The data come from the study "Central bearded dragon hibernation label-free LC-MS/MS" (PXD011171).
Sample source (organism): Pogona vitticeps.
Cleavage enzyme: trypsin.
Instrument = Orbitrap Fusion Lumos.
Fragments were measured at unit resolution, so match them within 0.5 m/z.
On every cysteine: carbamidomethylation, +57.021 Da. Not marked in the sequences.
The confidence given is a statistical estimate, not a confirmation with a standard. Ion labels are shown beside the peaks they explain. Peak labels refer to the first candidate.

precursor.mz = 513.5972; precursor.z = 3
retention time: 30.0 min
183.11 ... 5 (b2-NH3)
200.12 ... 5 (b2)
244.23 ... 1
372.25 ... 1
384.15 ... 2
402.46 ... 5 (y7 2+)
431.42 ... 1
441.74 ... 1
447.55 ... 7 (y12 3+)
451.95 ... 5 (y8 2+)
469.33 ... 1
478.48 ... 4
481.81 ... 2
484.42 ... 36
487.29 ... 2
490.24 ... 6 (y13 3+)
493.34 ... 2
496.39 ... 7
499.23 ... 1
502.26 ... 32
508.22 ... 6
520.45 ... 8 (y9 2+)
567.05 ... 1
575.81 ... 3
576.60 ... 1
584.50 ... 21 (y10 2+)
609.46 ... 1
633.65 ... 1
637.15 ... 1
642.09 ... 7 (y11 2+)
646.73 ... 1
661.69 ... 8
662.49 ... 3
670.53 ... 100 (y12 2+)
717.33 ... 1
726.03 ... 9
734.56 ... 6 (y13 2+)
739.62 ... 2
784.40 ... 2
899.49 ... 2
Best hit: AQGDQHVNRTSLGR [secure]
Formula: C61H103N25O22 | Explained intensity: 56% | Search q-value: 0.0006 | Source protein: Sorbin and SH3 domain-containing protein 2 isoform X1 (SORBS2, A0ABM5GIG9) | Location: 780-793 | Species: Pogona vitticeps